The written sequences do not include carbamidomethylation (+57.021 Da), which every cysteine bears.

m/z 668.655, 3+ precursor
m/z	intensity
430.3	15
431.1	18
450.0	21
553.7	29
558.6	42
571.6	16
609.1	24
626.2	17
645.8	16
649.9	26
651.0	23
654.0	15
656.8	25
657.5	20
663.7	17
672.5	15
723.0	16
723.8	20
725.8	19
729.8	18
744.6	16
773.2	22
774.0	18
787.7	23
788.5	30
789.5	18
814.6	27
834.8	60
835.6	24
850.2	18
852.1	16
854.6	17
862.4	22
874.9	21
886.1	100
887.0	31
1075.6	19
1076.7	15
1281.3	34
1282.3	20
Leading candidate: no reliable match
Measured neutral mass: 2002.943 Da

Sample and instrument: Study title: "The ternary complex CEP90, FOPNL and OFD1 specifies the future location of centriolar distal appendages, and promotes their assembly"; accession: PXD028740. Source organism: Homo sapiens. The sample: strain: HEK293 Flp-In T-REx; material: centrosome-nucleus complexes; extract: streptavidin pull-down (BioID). Proteins were digested with trypsin. Measured on Orbitrap Fusion (CID). The fragment scans are low resolution (about ±0.5 m/z).